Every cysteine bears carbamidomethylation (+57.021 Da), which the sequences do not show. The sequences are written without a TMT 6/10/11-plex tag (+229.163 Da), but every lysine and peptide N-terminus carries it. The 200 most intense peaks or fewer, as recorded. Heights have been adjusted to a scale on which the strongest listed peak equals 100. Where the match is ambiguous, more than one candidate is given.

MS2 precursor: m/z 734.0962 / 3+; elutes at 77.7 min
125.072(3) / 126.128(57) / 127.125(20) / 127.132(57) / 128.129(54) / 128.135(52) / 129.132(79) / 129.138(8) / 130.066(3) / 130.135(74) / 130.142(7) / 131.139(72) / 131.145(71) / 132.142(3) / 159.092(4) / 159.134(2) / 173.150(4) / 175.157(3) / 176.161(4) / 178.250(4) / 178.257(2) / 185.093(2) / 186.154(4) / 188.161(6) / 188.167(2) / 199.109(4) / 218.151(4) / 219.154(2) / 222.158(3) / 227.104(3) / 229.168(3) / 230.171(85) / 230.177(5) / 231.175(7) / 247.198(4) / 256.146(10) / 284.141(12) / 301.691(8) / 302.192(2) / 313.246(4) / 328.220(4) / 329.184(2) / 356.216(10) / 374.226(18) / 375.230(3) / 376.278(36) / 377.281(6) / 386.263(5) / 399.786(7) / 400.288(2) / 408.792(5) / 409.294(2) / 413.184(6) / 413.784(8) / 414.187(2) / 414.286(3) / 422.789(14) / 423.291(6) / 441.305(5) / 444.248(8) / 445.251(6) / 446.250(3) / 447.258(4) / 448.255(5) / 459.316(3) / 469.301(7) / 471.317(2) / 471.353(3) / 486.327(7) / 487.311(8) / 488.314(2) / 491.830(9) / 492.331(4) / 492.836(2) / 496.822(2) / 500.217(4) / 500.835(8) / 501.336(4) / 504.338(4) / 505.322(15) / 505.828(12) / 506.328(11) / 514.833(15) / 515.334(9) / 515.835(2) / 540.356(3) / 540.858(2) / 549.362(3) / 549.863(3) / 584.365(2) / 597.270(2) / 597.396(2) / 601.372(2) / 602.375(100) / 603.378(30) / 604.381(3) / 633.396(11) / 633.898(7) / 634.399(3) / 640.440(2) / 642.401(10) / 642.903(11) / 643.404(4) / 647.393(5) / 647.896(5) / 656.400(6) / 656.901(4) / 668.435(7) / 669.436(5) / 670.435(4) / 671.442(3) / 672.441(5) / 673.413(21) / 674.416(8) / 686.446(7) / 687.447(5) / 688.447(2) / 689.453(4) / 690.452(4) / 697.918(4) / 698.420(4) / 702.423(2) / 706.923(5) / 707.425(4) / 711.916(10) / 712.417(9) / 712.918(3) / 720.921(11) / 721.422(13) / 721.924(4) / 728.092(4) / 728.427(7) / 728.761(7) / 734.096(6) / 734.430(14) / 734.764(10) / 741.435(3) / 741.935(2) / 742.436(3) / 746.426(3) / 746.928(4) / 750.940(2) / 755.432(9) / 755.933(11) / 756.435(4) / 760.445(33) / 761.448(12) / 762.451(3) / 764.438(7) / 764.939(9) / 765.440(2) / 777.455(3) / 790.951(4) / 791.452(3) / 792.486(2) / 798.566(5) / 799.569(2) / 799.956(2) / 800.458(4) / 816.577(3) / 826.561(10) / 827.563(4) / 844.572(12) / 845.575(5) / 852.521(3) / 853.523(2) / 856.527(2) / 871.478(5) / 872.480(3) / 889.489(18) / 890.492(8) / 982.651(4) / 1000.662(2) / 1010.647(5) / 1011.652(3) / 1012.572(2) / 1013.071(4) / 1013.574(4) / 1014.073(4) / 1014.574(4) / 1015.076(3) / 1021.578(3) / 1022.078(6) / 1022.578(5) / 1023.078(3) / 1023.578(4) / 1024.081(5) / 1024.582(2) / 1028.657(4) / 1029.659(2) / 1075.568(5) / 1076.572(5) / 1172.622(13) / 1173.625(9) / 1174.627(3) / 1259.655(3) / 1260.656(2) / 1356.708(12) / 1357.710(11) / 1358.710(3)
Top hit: no peptide assigned
Observed mass: 2199.267 Da

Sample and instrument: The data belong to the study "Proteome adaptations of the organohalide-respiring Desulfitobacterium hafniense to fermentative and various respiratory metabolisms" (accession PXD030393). The biological material was derived from Desulfitobacterium hafniense DCB-2. The sample: strain: DCB-2; material: cells; extract: OFF-Gel peptide fraction; fraction: 07. Cleaved with trypsin. Tandem mass spectra were obtained on Orbitrap Fusion Lumos by means of HCD fragmentation.